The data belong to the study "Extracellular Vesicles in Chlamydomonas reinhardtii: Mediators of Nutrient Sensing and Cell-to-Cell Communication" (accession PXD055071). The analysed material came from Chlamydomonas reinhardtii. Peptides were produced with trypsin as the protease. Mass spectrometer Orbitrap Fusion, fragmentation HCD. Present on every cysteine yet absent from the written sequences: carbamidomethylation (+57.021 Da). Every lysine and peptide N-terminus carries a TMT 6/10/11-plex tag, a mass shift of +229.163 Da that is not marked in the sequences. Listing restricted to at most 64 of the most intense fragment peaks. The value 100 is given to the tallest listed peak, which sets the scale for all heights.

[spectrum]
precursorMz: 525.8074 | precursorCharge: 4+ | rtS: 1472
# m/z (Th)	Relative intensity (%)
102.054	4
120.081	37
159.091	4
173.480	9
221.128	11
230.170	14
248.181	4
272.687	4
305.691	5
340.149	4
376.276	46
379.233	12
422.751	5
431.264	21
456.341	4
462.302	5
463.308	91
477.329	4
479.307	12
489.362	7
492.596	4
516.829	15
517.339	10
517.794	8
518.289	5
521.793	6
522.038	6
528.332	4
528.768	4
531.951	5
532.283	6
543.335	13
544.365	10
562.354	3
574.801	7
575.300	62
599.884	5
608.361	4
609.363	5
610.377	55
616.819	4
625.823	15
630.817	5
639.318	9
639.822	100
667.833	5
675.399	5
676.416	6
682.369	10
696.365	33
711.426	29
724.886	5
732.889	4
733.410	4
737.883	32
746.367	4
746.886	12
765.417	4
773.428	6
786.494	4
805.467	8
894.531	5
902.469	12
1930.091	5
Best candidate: LIN(+0.98)SDEIQSAVRPAK [good]
Modifications: deamidation on N3 | Molecular formula: C86[13C]8H160N22[15N]2O29 | Monoisotopic mass: 2099.1992 Da | Error: +0.6 ppm | Share of listed intensity explained: 16% | Cleavages seen: 8 of 14 | From protein: Large ribosomal subunit protein uL4 C-terminal domain-containing protein (CHLRE_09g397697v5, A8J0I0) | Neutral mass: 2099.200 Da
Fragment ions: [(376.276, "y1"), (230.170, "cleaved tag"), (543.335, "y8++"), (479.307, "y7++"), (902.469, "b6"), (544.365, "y3"), (773.428, "b5"), (599.884, "y9++"), (272.687, "y3++"), (102.054, "Imm-E"), (456.341, "b2"), (765.417, "y12++")]